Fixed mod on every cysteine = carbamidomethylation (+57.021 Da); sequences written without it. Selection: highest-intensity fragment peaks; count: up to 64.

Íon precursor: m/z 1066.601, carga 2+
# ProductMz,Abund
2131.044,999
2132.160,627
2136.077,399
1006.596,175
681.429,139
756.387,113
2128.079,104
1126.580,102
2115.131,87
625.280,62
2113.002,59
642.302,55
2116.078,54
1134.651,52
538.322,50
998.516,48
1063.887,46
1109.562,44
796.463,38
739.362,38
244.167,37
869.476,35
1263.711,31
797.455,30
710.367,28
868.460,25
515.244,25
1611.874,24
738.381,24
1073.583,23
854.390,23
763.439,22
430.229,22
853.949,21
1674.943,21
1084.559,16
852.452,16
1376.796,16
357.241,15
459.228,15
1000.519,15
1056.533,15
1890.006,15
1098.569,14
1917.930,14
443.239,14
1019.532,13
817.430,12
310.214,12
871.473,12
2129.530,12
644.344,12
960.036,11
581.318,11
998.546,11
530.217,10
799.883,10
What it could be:
#1 ITNEGQILEQPLDPNLIPK: 0.90
PTMs: none | Formula: C95H158N24O31 | Calculated monoisotopic mass: 2131.1525 Da | Share of listed intensity explained: 40% | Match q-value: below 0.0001 | Residues the ladder does not order: I1-E4, Q6-I7, P11-L12, P14-I17, P18-K19
Annotated peaks: 244.167 y2; 681.429 y6; 796.463 y7; 1006.596 y9; 1134.651 y10; 1263.711 y11; 1376.796 y12; 1674.943 y15; 515.244 b5; 756.387 b7; 869.476 b8; 998.516 b9; 1126.580 b10; 738.381 b7-H2O; 739.362 b7-NH3; 852.452 b8-NH3; 1109.562 b10-NH3; 2132.160 precursor

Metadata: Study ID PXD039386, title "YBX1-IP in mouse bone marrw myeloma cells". Material from Mus musculus was analysed. Conditions of this sample: material: bone marrow myeloma cells; treatment: immunoprecipitation with anti-YBX1 antibody; extract: YBX1 immunoprecipitate, in-gel trypsin digest. The digesting enzyme was trypsin. Acquisition details: instrument Q Exactive HF, fragmentation CID.